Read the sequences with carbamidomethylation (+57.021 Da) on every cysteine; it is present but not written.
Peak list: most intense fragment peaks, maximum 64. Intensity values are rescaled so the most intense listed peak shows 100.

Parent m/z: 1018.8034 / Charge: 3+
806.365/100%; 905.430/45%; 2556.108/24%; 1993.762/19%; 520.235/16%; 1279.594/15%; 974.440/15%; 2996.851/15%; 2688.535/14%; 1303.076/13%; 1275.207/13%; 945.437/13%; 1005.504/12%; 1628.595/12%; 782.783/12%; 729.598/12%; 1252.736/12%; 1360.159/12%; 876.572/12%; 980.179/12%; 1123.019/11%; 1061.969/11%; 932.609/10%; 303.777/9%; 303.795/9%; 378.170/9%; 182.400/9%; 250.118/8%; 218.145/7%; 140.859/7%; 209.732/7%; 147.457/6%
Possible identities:
1. GSDELLSGSVLSSPNSNMSGMVVTANGNDSK	0.60
Peak labels:
520.235,y5
806.365,y8
905.430,y9
1279.594,y13

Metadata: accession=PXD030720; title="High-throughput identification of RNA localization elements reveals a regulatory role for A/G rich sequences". The origin of the sample is Mus musculus. Recorded for this sample: material: RNA pull-down eluate from differentiated neuronal cell lysate; extract: desthiobiotinylated RNA affinity purification. Proteolysis was carried out with trypsin. For these measurements the instrument was Q Exactive HF. The software merged each recognised isotope cluster into one peak at charge 1.